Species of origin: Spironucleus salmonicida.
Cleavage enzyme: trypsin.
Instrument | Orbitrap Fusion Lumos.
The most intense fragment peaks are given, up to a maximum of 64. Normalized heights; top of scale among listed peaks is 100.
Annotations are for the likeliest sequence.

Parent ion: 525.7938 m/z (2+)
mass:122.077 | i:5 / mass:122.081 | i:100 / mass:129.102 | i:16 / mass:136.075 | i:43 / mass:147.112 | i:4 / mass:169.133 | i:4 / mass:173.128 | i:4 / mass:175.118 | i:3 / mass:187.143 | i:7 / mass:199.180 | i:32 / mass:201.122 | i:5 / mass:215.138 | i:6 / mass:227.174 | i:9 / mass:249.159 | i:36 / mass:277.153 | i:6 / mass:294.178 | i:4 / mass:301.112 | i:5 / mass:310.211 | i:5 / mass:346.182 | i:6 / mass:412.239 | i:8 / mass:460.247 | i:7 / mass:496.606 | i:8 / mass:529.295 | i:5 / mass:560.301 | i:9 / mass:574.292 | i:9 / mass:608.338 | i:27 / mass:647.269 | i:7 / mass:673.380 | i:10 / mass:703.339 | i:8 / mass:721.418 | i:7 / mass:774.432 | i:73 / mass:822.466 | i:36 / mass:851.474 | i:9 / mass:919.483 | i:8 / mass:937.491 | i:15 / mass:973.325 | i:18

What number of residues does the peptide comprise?
The peptide is 9 residues long.

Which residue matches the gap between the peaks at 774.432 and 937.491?
Here the gap is 163.059, a match for tyrosine (Y) with its residue mass of 163.063.

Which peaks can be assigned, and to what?
147.112: y1 +K; 560.301: y5; 673.380: y6 +I; 774.432: y7 +T; 937.491: y8 +Y; 277.153: b2 +LY; 129.102: y1-H2O; 919.483: y8-H2O; 460.247: y8-H2O(2+); 249.159: a2; 301.112: internal NEG; 136.075: immonium Y

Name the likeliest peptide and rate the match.
LYTINEGLK (confidence 99%)

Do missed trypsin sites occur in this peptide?
None.

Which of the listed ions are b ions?
b2.